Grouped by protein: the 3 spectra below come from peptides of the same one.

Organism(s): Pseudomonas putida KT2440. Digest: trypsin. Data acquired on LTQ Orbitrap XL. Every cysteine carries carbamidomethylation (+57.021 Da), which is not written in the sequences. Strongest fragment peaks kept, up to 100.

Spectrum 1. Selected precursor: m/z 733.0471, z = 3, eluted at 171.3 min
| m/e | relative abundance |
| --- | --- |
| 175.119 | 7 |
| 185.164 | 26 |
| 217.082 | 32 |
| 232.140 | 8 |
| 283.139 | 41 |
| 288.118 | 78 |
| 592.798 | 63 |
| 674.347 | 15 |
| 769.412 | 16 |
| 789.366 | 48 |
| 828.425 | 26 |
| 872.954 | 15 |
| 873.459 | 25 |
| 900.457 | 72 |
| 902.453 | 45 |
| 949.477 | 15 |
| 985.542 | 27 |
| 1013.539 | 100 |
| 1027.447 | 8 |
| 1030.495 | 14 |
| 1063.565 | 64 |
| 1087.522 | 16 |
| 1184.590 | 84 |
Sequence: LQRELEMLPGQIDELEQR, 0.90
Fragment matches:
- 175.119: y1
- 283.139: PGQ internal
- 592.798: y10++
- 674.347: y5
- 769.412: b6
- 789.366: y6
- 900.457: b7
- 902.453: y7
- 985.542: a8
- 1013.539: b8
- 1087.522: y9
- 1184.590: y10

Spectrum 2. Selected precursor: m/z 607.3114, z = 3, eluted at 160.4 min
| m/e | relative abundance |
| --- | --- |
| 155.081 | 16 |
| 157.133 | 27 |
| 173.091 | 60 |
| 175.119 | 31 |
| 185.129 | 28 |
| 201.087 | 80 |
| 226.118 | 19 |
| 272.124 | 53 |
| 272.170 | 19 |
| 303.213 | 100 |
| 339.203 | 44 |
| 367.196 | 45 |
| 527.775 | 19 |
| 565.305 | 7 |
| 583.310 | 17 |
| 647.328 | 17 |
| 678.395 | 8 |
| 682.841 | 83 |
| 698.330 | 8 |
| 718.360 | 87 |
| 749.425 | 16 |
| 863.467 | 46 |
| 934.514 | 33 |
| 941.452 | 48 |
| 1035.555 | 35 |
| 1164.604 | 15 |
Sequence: EAALAAEETANALFDKR, 0.99
Fragment matches:
- 157.133: AL-CO internal
- 173.091: a2
- 175.119: y1
- 185.129: AL internal
- 201.087: b2
- 272.124: b3
- 303.213: y2
- 367.196: b4-H2O
- 565.305: y4
- 647.328: y11++
- 678.395: y5
- 682.841: y12++
- 718.360: y13++
- 749.425: y6
- 863.467: y7
- 934.514: y8
- 1035.555: y9
- 1164.604: y10

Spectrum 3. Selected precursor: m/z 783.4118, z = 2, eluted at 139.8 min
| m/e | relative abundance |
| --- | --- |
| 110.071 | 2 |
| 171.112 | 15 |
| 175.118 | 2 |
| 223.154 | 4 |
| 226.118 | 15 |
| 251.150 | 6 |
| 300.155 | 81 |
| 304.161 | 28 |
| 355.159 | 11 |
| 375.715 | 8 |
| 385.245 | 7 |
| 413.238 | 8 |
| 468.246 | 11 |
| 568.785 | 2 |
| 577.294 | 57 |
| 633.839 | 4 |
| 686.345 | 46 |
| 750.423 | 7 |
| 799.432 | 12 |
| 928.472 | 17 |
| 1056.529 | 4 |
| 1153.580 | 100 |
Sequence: IGELPQELPVADER, 0.99
Fragment matches:
- 171.112: b2
- 175.118: y1
- 226.118: PQ internal
- 300.155: b3
- 304.161: y2
- 355.159: PQE internal
- 385.245: a4
- 413.238: b4
- 468.246: ELPQ internal
- 568.785: y10-NH3++
- 577.294: y10++
- 633.839: y11++
- 686.345: y6
- 799.432: y7
- 928.472: y8
- 1056.529: y9
- 1153.580: y10

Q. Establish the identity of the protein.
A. ATP-binding protein Uup (uup, Q88L06).

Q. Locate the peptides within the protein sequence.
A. IGELPQELPVADER (68-81), EAALAAEETANALFDKR (243-259), LQRELEMLPGQIDELEQR (578-595).

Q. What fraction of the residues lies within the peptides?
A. The covered part amounts to 49 of 642 residues (8%).